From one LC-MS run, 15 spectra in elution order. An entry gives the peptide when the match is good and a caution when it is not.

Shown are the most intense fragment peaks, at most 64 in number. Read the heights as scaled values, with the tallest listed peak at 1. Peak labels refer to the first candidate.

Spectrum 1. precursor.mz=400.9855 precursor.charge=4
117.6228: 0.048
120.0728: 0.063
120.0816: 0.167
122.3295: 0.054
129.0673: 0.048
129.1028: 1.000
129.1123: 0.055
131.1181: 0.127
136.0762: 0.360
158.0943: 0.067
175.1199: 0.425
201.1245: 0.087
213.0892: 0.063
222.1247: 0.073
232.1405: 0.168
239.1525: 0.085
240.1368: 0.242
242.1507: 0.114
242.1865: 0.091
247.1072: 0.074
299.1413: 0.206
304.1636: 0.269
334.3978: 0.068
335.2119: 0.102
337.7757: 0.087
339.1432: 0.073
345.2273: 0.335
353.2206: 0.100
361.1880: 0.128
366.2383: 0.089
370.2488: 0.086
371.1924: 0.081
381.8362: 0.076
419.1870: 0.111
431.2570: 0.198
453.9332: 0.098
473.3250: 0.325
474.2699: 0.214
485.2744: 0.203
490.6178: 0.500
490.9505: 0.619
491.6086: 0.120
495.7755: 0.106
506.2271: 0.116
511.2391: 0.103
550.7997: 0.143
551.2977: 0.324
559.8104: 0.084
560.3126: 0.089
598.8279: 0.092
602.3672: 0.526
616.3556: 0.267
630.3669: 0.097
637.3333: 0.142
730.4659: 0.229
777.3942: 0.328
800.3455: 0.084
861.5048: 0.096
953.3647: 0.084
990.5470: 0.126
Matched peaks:
y1-NH3: 158.0943
y1: 175.1199
y2: 232.1405
b2: 242.1507
y3: 345.2273
b3-NH3: 353.2206
b3: 370.2488
y7++: 431.2570
y11+++: 453.9332
y4: 473.3250
y8++: 495.7755
y9-H2O++: 550.7997
y9-NH3++: 551.2977
y9++: 559.8104
y9++ 13C: 560.3126
y5: 602.3672
y10++: 616.3556
y6: 730.4659
y7: 861.5048
y8: 990.5470
Putative peptide: LQKLQEMKEKLGR (0.99)
Organism: Homo sapiens; Observed mass: 1599.913 Da

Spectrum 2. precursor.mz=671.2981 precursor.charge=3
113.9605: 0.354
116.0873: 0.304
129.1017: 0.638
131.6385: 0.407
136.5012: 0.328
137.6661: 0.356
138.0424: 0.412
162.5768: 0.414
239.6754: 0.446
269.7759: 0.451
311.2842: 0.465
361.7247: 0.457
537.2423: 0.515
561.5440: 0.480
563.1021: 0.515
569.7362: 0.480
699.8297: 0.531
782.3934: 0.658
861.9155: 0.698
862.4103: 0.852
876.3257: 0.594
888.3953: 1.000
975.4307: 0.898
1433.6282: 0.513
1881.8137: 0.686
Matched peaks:
y16++: 861.9155
y16++ 13C: 862.4103
y8: 888.3953
y9: 975.4307
Putative peptide: C[Carbamidomethyl]EC[Carbamidomethyl]AAGFKLSPNGAC[Carbamidomethyl]VDR (0.60); or another sequence or form (0.40)
Observed mass: 2010.872 Da

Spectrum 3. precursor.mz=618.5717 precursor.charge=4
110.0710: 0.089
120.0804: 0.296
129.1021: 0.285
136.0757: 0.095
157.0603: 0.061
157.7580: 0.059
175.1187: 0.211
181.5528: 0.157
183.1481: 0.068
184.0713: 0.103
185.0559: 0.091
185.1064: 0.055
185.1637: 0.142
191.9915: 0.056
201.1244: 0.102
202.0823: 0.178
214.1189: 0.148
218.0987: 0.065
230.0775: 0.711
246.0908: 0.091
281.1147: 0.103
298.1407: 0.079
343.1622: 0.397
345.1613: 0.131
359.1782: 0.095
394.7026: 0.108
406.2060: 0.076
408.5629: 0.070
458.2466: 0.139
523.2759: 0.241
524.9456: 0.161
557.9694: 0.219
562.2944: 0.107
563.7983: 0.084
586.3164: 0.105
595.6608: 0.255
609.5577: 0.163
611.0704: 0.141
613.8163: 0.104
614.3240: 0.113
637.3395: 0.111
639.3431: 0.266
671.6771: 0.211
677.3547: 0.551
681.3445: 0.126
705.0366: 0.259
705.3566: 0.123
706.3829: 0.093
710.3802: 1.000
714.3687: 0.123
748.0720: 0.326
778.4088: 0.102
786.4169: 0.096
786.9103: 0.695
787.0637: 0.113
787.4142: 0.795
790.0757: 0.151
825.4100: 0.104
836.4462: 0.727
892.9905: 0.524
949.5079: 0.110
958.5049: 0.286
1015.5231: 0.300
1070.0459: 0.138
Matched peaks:
y1: 175.1187
a2: 202.0823
internal-VN: 214.1189
internal-NM-CO: 218.0987
b2: 230.0775
internal-NM: 246.0908
b3: 343.1622
internal-VNM: 345.1613
internal-NML: 359.1782
y6++: 394.7026
internal-IVNM: 458.2466
y8++: 523.2759
y13+++: 524.9456
y14+++: 557.9694
y15+++: 595.6608
precursor-NH3++++: 614.3240
y10++: 637.3395
y16+++: 639.3431
y17+++: 677.3547
b13-NH3++: 705.3566
y18+++: 710.3802
y19+++: 748.0720
y13-NH3++: 778.4088
y20+++: 786.4169
y13++: 786.9103
y13++ 13C: 787.4142
y14++: 836.4462
y15++: 892.9905
y16-H2O++: 949.5079
y16++: 958.5049
y17++: 1015.5231
Putative peptide: NDIVNMLVGNKIDKENREVDR (0.99)
Organism: Homo sapiens; Observed mass: 2470.258 Da

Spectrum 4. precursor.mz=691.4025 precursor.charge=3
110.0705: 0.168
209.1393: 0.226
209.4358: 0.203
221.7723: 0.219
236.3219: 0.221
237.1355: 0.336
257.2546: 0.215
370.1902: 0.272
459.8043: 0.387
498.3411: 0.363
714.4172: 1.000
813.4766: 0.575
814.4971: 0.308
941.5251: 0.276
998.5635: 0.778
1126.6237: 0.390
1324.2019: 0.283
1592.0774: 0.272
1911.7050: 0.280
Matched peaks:
H immonium: 110.0705
a2: 209.1393
b2: 237.1355
y4: 498.3411
y6: 714.4172
y7: 813.4766
y9: 998.5635
y10: 1126.6237
Putative peptide: HVQKLNLLQGQVSELPLR (0.90)
Organism: Homo sapiens; Observed mass: 2071.186 Da

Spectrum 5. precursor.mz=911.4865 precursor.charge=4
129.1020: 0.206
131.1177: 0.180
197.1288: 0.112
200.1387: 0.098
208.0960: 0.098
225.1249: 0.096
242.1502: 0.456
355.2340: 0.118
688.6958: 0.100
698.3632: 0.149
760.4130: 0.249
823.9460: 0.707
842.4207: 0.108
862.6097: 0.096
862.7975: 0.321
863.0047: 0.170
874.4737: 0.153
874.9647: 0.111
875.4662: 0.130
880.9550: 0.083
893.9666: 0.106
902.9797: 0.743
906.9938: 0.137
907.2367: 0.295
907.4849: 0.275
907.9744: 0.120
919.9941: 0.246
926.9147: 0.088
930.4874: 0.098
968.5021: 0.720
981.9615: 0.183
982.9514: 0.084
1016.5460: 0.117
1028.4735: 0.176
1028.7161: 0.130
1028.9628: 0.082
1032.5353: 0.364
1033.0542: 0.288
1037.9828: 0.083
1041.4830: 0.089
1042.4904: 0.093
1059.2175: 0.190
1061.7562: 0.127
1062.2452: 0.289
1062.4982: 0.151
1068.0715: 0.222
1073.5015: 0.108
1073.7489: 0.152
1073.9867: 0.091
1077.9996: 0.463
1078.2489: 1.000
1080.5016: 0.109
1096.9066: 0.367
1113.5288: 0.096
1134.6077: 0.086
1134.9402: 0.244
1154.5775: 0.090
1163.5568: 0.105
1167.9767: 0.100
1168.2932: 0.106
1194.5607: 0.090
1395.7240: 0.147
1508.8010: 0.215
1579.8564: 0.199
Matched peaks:
internal-PV: 197.1288
internal-AK: 200.1387
b3: 242.1502
b4: 355.2340
y19+++: 688.6958
b12++: 698.3632
y7: 760.4130
y15++: 823.9460
y16++: 874.4737
y17-H2O++: 893.9666
y17++: 902.9797
precursor-H2O++++: 906.9938
precursor-NH3++++: 907.2367
precursor-NH3++++ 13C: 907.4849
b16++: 919.9941
y25+++: 930.4874
y18++: 968.5021
y19++: 1032.5353
y28+++: 1059.2175
y20++: 1068.0715
y29+++: 1096.9066
y30+++: 1134.6077
y30+++ 13C: 1134.9402
b12: 1395.7240
b13: 1508.8010
b14: 1579.8564
Putative peptide: AAVLLEQERQQEIAKMGTPVPRPPQDMGQIGVR (0.90)
Organism: Homo sapiens; Observed mass: 3641.917 Da

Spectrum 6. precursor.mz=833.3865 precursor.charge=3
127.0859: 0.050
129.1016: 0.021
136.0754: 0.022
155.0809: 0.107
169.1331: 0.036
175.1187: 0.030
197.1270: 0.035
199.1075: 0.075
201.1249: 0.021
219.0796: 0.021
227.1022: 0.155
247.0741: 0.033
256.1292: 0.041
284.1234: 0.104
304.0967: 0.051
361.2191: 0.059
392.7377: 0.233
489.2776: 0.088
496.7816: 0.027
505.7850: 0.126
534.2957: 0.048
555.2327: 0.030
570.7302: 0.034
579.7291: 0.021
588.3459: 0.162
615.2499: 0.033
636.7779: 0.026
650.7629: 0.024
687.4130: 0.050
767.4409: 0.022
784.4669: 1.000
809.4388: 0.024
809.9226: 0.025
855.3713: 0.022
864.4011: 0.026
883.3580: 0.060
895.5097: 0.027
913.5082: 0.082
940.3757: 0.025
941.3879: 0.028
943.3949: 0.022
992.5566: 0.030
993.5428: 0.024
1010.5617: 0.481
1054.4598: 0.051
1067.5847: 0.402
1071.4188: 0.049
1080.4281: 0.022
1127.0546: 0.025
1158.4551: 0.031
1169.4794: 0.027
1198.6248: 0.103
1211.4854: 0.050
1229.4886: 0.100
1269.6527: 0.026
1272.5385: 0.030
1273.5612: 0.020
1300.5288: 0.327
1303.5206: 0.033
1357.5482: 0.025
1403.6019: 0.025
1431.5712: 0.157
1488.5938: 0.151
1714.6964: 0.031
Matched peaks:
internal-GP-CO: 127.0859
internal-GP: 155.0809
internal-PV-CO: 169.1331
y1: 175.1187
internal-PV: 197.1270
internal-PE-CO: 199.1075
a2: 219.0796
internal-PE: 227.1022
b2: 247.0741
internal-GPE: 284.1234
b3: 304.0967
y3: 361.2191
y7++: 392.7377
y4: 489.2776
y9-H2O++: 496.7816
y9++: 505.7850
y10++: 534.2957
b11-H2O++: 570.7302
b11++: 579.7291
y5: 588.3459
b12++: 615.2499
b13++: 650.7629
y6: 687.4130
y7-NH3: 767.4409
y7: 784.4669
a8: 855.3713
b8: 883.3580
y8: 913.5082
b9: 940.3757
y9-H2O: 992.5566
y9-NH3: 993.5428
y9: 1010.5617
y10: 1067.5847
b10: 1071.4188
b11: 1158.4551
y11: 1198.6248
b12-H2O: 1211.4854
b12: 1229.4886
y12: 1269.6527
a13: 1272.5385
b13: 1300.5288
b14: 1431.5712
b15: 1488.5938
b17: 1714.6964
Putative peptide: MDGLEEAHGMSAAMGPEPVVQSVR (0.99)
Organism: Homo sapiens; Observed mass: 2497.138 Da

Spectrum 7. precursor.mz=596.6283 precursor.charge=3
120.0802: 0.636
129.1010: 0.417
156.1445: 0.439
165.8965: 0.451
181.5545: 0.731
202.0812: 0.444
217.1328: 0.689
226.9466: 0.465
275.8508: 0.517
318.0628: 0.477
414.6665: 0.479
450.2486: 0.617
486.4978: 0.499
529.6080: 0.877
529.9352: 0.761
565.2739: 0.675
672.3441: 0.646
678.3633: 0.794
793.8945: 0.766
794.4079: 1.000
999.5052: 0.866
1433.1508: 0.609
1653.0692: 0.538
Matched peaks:
F immonium: 120.0802
b2: 202.0812
y3: 450.2486
y13+++: 529.6080
y4: 565.2739
y5: 678.3633
y13++: 793.8945
y8: 999.5052
Putative peptide: SNPFSQKSSFLDFQR (0.90)
Organism: Homo sapiens; Observed mass: 1786.863 Da

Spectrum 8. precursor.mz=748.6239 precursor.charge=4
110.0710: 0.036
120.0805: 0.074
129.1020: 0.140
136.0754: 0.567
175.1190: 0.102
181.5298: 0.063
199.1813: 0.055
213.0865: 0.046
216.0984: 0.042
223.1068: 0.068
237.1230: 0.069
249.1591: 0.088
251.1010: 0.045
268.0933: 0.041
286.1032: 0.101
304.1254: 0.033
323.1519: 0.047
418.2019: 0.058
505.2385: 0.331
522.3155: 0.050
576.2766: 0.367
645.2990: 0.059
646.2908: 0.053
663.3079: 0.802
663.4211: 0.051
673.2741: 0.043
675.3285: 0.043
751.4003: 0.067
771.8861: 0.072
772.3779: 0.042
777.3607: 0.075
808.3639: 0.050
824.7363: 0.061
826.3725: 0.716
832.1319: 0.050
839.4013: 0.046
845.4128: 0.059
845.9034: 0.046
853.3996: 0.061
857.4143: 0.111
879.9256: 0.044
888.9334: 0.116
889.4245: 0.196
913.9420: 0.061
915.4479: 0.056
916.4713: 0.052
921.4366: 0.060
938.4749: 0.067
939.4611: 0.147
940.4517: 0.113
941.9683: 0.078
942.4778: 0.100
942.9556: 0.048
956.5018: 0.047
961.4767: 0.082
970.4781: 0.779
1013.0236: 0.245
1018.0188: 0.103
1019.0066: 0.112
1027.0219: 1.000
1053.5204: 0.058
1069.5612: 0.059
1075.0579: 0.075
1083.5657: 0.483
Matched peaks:
H immonium: 110.0710
Y immonium: 136.0754
y1: 175.1190
a2: 199.1813
internal-QS: 216.0984
y6-H2O++: 323.1519
y3: 418.2019
y4: 505.2385
y5: 576.2766
y6-H2O: 645.2990
y6: 663.3079
y7-H2O: 808.3639
y7: 826.3725
y16-NH3++: 888.9334
y8: 939.4611
b17++: 941.9683
b17++ 13C: 942.4778
b18-H2O++: 961.4767
b18++: 970.4781
b19-H2O++: 1018.0188
b19++: 1027.0219
b20-NH3++: 1075.0579
b20++: 1083.5657
Putative peptide: ILTGHTQSVTC[Carbamidomethyl]LRWGGDGLLYSASQDR (0.90)
Organism: Homo sapiens; Observed mass: 2990.466 Da

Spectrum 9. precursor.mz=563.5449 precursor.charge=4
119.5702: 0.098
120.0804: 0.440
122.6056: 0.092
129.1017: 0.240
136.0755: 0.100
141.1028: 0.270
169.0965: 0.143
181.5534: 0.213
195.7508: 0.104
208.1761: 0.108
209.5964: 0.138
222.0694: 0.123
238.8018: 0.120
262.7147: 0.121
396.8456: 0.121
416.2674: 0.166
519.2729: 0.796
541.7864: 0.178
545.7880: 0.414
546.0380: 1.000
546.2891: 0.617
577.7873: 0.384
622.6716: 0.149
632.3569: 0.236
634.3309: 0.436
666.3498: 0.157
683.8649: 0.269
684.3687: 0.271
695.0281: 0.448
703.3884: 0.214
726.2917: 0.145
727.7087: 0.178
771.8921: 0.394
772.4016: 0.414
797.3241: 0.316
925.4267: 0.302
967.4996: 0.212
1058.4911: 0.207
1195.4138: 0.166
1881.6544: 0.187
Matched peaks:
F immonium: 120.0804
a2: 141.1028
b2: 169.0965
y18++++: 545.7880
y18++++ 13C: 546.0380
y18++++ 13C2: 546.2891
y9++: 577.7873
y10++: 634.3309
y11++: 683.8649
y11++ 13C: 684.3687
y17+++: 695.0281
y5: 726.2917
y6: 797.3241
y7: 925.4267
b9-NH3: 967.4996
Putative peptide: APSMKELQVLTKKAEDC[Carbamidomethyl]FR (0.90)
Organism: Homo sapiens; Observed mass: 2250.150 Da

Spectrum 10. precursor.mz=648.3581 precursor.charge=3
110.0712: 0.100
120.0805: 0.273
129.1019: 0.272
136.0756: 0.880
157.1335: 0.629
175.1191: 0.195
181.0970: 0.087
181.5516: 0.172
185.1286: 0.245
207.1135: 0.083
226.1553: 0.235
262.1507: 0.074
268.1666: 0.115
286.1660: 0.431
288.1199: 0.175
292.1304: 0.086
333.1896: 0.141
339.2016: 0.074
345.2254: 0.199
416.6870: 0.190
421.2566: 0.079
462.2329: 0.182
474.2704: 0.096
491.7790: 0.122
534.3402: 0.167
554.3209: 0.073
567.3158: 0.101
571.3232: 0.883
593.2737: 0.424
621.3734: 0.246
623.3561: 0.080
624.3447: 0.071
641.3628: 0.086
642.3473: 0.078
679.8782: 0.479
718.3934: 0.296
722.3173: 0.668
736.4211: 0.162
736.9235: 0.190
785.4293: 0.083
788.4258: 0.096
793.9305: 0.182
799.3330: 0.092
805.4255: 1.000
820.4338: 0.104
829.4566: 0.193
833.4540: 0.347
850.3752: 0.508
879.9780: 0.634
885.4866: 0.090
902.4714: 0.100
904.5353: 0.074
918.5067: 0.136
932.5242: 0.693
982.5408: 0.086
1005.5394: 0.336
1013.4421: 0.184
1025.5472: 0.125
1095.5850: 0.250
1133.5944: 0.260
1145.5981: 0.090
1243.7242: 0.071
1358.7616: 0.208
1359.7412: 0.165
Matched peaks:
F immonium: 120.0805
a2: 157.1335
y1: 175.1191
b2: 185.1286
internal-PK: 226.1553
b3-H2O: 268.1666
y5++: 286.1660
internal-TAD: 288.1199
b4-H2O: 339.2016
y3: 345.2254
y4: 474.2704
b6-H2O: 567.3158
y5: 571.3232
internal-PKQSIS: 641.3628
precursor-H2O+++: 642.3473
y12++: 679.8782
y6: 718.3934
y13++: 736.4211
y13++ 13C: 736.9235
y14-NH3++: 785.4293
y14++: 793.9305
y7: 805.4255
y15++: 829.4566
y16++: 879.9780
y8: 918.5067
y9: 1005.5394
y10: 1133.5944
y12: 1358.7616
Putative peptide: ALTADLPKQSISFPEGLR (0.99)
Organism: Homo sapiens; Observed mass: 1942.052 Da

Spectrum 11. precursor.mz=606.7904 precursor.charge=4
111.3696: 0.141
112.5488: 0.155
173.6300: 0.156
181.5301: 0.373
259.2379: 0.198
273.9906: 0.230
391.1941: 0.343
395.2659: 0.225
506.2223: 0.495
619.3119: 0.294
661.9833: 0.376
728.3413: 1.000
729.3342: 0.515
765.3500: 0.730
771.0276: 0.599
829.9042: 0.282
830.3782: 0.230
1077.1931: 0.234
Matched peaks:
y3: 391.1941
y4: 506.2223
y5: 619.3119
y17+++: 728.3413
y18+++: 771.0276
b13++: 829.9042
Putative peptide: LQAENRELRDLC[Carbamidomethyl]C[Carbamidomethyl]FLDSER (0.90)
Organism: Homo sapiens; Observed mass: 2423.132 Da

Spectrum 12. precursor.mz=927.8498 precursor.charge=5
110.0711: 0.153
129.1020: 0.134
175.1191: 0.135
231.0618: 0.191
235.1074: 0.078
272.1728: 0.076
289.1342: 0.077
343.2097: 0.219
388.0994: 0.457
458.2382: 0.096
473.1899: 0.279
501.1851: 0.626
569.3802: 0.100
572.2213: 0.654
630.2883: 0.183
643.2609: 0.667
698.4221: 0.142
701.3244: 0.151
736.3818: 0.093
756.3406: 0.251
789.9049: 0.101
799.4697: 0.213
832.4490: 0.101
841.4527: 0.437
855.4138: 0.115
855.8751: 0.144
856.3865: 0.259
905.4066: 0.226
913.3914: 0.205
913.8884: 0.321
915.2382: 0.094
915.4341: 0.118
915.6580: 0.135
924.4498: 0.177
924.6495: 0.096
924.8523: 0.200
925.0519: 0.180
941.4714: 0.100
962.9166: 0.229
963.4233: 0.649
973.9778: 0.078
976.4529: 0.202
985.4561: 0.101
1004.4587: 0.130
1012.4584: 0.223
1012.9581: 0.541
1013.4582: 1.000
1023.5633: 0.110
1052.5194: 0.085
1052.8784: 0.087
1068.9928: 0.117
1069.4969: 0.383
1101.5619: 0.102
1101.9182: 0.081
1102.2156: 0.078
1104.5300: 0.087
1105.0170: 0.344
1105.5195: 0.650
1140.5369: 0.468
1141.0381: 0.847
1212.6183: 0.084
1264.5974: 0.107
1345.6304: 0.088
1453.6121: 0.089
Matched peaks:
H immonium: 110.0711
y1: 175.1191
a2: 235.1074
y5: 569.3802
y6: 698.4221
y13++: 736.3818
y7: 799.4697
y15-H2O++: 832.4490
y15++: 841.4527
precursor-NH3^5: 924.4498
precursor-NH3^5 13C: 924.6495
precursor-NH3^5 13C2: 924.8523
precursor-NH3^5 13C3: 925.0519
b23+++: 985.4561
y9: 1023.5633
Putative peptide: DFEKNYNM[Oxidation]YIFPVHWQFGQLDQHPIDGYLSHTELAPLR (0.60); or another sequence or form (0.40)
Observed mass: 4634.213 Da

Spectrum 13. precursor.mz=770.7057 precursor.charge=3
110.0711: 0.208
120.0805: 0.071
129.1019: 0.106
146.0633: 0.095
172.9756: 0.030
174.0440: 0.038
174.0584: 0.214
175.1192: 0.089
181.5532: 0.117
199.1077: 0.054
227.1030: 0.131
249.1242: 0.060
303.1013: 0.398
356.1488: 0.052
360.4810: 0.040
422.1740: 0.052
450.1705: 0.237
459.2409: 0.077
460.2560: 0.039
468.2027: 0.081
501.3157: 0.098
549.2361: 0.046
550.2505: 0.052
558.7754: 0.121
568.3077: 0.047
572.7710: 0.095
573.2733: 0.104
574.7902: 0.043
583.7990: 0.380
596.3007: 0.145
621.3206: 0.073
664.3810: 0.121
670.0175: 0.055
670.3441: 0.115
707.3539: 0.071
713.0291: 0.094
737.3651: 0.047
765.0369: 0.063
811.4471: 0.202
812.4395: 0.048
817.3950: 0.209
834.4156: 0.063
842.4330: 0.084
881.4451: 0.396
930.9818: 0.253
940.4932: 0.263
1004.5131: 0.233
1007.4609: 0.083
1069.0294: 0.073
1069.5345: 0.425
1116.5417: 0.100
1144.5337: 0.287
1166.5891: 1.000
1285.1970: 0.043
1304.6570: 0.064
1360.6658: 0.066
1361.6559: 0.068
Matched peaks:
H immonium: 110.0711
F immonium: 120.0805
a1: 146.0633
b1: 174.0584
y1: 175.1192
internal-PE-CO: 199.1077
internal-PE: 227.1030
b2: 303.1013
internal-PEE: 356.1488
a3: 422.1740
b3: 450.1705
internal-KC[Carbamidomethyl]LG: 459.2409
internal-C[Carbamidomethyl]LGH: 468.2027
y4: 501.3157
b4: 549.2361
b9++: 572.7710
b9++ 13C: 573.2733
y9-H2O++: 574.7902
y9++: 583.7990
y5: 664.3810
y17+++: 713.0291
precursor-NH3+++: 765.0369
y6: 811.4471
y13++: 817.3950
y14++: 881.4451
y15++: 930.9818
y7: 940.4932
y16++: 1004.5131
b8: 1007.4609
y17++: 1069.0294
y8: 1069.5345
a9: 1116.5417
b9: 1144.5337
y9: 1166.5891
y11: 1360.6658
Putative peptide: [Acetyl]-MEFVKC[Carbamidomethyl]LGHPEEFYNLVR (0.99)
Organism: Homo sapiens; Observed mass: 2309.095 Da

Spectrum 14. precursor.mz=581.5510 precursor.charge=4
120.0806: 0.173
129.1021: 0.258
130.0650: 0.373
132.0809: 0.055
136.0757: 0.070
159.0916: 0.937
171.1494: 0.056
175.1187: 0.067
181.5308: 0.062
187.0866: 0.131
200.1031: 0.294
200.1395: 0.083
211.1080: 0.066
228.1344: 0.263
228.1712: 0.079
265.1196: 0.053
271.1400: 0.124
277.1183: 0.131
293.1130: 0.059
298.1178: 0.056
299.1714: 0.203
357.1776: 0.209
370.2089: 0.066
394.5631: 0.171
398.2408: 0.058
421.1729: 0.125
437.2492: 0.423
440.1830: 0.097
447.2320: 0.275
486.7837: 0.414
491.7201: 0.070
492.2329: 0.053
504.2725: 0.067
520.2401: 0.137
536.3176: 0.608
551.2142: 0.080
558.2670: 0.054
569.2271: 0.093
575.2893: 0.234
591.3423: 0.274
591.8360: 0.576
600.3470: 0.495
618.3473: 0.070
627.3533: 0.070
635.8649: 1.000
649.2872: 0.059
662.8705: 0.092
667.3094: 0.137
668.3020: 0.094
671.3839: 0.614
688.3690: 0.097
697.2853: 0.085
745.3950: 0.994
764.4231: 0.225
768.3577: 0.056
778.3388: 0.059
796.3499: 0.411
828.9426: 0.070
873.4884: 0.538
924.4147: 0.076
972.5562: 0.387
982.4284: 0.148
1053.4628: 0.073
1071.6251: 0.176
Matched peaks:
F immonium: 120.0806
Y immonium: 136.0757
W immonium: 159.0916
y1: 175.1187
internal-AQ: 200.1031
a2: 200.1395
b2-NH3: 211.1080
b2: 228.1344
internal-VK: 228.1712
internal-EY-CO: 265.1196
internal-AAQ: 271.1400
internal-FE: 277.1183
internal-EY: 293.1130
internal-AQV: 299.1714
b3: 357.1776
internal-AAQV: 370.2089
internal-AQVV: 398.2408
internal-QEY: 421.1729
y8++: 437.2492
internal-EYF: 440.1830
y4: 447.2320
y9++: 486.7837
b4: 520.2401
y10++: 536.3176
y5-NH3: 558.2670
internal-EYFE: 569.2271
y5: 575.2893
y11-H2O++: 591.3423
y11-NH3++: 591.8360
y11++: 600.3470
y12-NH3++: 627.3533
y12++: 635.8649
y13-NH3++: 662.8705
b5: 667.3094
y13++: 671.3839
y6: 688.3690
y7: 745.3950
y14++: 764.4231
a6: 768.3577
b6-H2O: 778.3388
b6: 796.3499
y15++: 828.9426
y8: 873.4884
y9: 972.5562
b7: 982.4284
b8: 1053.4628
y10: 1071.6251
Putative peptide: VQEYFEWAAQVVKGLQGTNR (0.99)
Organism: Homo sapiens; Observed mass: 2322.175 Da

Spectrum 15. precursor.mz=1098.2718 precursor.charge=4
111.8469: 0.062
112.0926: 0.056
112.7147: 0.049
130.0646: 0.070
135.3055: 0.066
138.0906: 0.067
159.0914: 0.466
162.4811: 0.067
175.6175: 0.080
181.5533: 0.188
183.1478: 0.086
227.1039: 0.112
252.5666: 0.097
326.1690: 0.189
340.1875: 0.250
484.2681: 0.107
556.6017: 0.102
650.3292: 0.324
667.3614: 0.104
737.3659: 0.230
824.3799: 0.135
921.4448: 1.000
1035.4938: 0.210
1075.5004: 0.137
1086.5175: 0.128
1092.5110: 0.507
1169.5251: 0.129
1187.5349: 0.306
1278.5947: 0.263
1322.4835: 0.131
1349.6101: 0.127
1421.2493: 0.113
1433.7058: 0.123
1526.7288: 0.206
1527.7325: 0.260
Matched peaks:
W immonium: 159.0914
internal-EP: 227.1039
internal-PLE: 340.1875
y6: 650.3292
y7: 737.3659
y8: 824.3799
y9: 921.4448
y10: 1035.4938
y11-NH3: 1075.5004
y11: 1092.5110
b10-H2O: 1169.5251
b10: 1187.5349
y12: 1278.5947
y13: 1349.6101
b13: 1526.7288
b13 13C: 1527.7325
Putative peptide: KVYMDYNATTPLEPEVIQAMTKAMWEAWGNPSSPYSAGR (0.90)
Organism: Homo sapiens; Observed mass: 4389.058 Da

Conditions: In terms of species, the sample is from Homo sapiens. The sample: strain: HAP1; material: cells; genotype: ADO knockout, transfected with JUNB-FLAG plasmid; health: chronic myelogenous leukemia derived cell line; treatment: non-targeting control siRNA; dose: 25 nM siRNA; medium: IMDM; extract: JUNB-FLAG immunoprecipitation (Flag-Trap), Arg-C digest. Acquisition details: instrument Orbitrap Eclipse, fragmentation HCD.